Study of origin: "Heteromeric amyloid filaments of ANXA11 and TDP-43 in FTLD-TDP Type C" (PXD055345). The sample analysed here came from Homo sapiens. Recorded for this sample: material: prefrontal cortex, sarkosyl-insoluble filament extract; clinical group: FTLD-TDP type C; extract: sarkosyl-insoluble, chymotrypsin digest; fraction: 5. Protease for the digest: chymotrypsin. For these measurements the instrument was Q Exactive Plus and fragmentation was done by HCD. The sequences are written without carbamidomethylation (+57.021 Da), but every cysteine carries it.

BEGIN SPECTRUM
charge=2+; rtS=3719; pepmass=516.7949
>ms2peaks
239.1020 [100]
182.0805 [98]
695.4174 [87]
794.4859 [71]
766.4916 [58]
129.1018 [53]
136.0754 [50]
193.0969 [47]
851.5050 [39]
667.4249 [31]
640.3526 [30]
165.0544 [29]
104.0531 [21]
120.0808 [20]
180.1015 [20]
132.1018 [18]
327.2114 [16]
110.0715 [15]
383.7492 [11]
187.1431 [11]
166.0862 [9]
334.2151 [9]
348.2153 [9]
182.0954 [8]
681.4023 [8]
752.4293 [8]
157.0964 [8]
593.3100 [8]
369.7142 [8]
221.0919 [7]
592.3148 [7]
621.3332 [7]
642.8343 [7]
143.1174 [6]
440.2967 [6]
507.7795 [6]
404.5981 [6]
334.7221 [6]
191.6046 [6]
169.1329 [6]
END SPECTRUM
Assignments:
* 129.1018 = internal-VG-CO
* 136.0754 = imm(Y)
* 143.1174 = a2
* 157.0964 = internal-VG
* 182.0805 = y1
* 221.0919 = y2-H2O
* 239.1020 = y2
* 327.2114 = b3
* 348.2153 = b7++
* 440.2967 = b4
* 667.4249 = a7
* 695.4174 = b7
* 766.4916 = a8
* 794.4859 = b8
* 851.5050 = b9
Best hit: LGRIPSAVGY
How sure: very strong
PTMs: none
Share of listed intensity explained: 66%
Cleavages seen: 5 of 9
Species: Homo sapiens